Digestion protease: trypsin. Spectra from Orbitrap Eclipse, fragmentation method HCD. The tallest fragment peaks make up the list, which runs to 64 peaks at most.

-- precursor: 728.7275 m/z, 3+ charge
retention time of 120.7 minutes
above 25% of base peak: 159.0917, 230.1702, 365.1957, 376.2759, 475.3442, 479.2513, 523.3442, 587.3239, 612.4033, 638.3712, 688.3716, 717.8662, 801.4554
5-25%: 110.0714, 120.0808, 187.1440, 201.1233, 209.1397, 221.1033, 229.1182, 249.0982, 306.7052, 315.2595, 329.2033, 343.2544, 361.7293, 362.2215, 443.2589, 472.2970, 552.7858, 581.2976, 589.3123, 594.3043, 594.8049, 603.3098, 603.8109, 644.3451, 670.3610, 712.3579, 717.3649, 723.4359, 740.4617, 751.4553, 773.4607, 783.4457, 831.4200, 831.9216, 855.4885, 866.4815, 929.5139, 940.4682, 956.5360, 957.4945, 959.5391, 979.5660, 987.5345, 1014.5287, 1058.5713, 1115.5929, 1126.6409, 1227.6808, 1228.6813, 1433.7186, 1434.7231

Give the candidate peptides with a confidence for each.
(tmt)-NNRDLDFTIDLDFK(tmt), probability 99%

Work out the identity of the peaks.
ion	m/z
y1	376.2759
y2	523.3442
y3	638.3712
y4	751.4553
y5	866.4815
y6	979.5660
y8	1227.6808
b4^2	365.1957
b6	957.4945
b6^2	479.2513
b7^2	552.7858
b8^2	603.3098
b10	1433.7186
b10^2	717.3649
b12^2	831.4200
b4-NH3	712.3579
b6-NH3	940.4682
b8-H2O^2	594.3043
imm(F)	120.0808
intact tag	230.1702
b8-H2O^2+i	594.8049
b8^2+i	603.8109
b10^2+i	717.8662
b12^2+i	831.9216
b10+i	1434.7231
Likely co-fragmented peptide: (tmt)-LEDTLWAGLTDQHVK(tmt), 3+, precursor 728.74. Ions: b2 472.2970, y2 475.3442, b3 587.3239, y3 612.4033, b4 688.3716, y4 740.4617, b5 801.4554, y5 855.4885, y6 956.5360, b6 987.5345, b7 1058.5713, b8 1115.5929, y8 1126.6409, b9 1228.6813